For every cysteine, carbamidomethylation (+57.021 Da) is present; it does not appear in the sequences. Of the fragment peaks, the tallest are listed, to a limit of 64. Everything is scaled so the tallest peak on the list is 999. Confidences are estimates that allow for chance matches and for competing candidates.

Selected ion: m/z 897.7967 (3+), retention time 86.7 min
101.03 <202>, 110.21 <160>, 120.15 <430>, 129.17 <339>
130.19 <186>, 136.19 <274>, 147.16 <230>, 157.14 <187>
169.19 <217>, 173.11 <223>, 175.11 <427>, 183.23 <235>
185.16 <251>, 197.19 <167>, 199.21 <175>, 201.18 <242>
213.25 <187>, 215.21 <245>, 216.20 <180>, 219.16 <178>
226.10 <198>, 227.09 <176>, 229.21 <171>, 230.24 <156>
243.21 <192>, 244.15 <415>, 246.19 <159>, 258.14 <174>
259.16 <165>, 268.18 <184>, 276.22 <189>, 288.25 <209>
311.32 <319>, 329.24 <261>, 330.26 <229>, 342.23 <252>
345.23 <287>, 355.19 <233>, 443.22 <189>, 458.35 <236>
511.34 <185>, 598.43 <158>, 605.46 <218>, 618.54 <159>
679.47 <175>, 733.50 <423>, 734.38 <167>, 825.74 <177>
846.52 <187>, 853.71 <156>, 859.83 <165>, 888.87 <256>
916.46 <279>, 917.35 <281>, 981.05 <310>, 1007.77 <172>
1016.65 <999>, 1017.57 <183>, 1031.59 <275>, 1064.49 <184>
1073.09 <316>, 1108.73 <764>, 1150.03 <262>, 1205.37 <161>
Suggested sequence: LSQM[+15.9949]AIAELREETGDNALQFIAVR (confidence 99%)
Formula: C115H191N33O39S
Mass error: -0.6 ppm
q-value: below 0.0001
Order not fixed by the main ion series: L1-S2, L9-D15, N16-A17, A22-V23
Identified fragments:
* 175.11 = y1+
* 345.23 = y3+
* 458.35 = y4+
* 605.46 = y5+
* 733.50 = y6+
* 846.52 = y7+
* 1031.59 = y9+
* 916.46 = y16++
* 981.05 = y17++
* 1016.65 = y18++
* 1073.09 = y19++
* 1108.73 = y20++
* 201.18 = b2+
* 329.24 = b3+
* 157.14 = y1-H2O+
* 173.11 = a2+ or y3++
* 120.15 = Imm-F
* 734.38 = y6+ iso1

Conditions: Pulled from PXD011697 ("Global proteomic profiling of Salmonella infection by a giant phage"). Conditions of this sample: organism: Salmonella enterica serovar Typhimurium; material: cells; medium: M9CA medium with glucose. Digested with trypsin. The data come from Orbitrap Fusion Lumos. Expect fragment mass errors of up to 0.5 m/z.